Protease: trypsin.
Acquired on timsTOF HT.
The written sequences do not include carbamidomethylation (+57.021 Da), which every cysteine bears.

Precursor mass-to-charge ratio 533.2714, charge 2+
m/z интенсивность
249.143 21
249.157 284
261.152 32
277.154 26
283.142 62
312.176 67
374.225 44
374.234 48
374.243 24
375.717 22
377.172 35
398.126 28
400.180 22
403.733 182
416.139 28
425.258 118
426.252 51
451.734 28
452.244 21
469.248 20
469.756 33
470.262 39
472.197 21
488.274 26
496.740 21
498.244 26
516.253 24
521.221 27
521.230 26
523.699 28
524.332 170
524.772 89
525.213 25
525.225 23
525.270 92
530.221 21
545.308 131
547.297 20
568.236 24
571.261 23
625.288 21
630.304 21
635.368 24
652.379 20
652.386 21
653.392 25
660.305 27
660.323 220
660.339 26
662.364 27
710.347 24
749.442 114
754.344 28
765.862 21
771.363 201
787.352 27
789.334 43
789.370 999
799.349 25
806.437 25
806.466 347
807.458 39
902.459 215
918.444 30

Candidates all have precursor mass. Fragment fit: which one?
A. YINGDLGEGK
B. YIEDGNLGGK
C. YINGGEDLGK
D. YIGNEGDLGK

Option B.

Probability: 90%
Assignments:
789.37	y8
249.16	a2
902.46	y9
771.36	y8-18
545.31	y6
261.15	y3
416.14	int EDGN
451.73	y9^2
521.22	b4
787.35	b7-18
488.27	y5
660.34	y7
277.15	b2
374.24	y4
400.18	int DGNL
Probably mixed in: EMGPQVIHR [z=2] - y2 312.18, y3 425.26, y4 524.33, y5 652.39, y6 749.44, y7 806.47